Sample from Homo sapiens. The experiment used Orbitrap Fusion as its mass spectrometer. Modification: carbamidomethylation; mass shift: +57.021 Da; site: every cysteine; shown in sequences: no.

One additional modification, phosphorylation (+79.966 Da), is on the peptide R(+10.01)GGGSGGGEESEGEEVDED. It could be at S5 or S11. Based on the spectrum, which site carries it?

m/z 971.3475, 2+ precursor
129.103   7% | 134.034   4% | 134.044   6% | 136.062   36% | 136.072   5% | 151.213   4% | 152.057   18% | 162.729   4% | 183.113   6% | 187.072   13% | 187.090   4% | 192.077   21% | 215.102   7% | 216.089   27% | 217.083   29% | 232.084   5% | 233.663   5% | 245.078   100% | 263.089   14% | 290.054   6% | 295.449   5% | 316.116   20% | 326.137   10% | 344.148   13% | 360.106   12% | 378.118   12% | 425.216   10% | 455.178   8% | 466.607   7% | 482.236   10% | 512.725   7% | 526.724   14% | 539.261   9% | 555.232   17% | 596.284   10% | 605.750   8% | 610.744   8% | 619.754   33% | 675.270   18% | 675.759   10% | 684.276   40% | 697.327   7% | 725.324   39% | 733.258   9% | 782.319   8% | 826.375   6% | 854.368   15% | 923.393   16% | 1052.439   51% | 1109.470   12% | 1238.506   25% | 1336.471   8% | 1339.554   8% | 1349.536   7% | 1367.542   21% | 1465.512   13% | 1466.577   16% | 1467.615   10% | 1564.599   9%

Modified at S11: R(+10.01)GGGSGGGEES(+79.97)EGEEVDED. ion(s): b5 at 425.216, b9 at 725.324 and b10 at 854.368 | fits: S11 | does not fit: S5.

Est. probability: 99%
Identified fragments: 134.04 y1, 187.07 int(GE), 215.10 int(VD), 245.08 y2-H2O, 263.09 y2, 316.12 int(GEE), 326.14 int(EVD-H2O), 344.15 int(EVD), 360.11 y3-H2O, 378.12 y3, 425.22 b5, 482.24 b6, 526.72 b12-H3PO4^2, 539.26 b7, 555.23 b13-H3PO4^2, 596.28 b8, 619.75 b14-H3PO4^2, 684.28 b15-H3PO4^2, 697.33 a9, 725.32 b9, 733.26 b15^2, 826.38 a10, 854.37 b10, 923.39 b11-H3PO4, 1052.44 b12-H3PO4, 1109.47 b13-H3PO4, 1238.51 b14-H3PO4, 1336.47 b14, 1367.54 b15-H3PO4, 1465.51 b15, 1466.58 b16-H3PO4, 1564.60 b16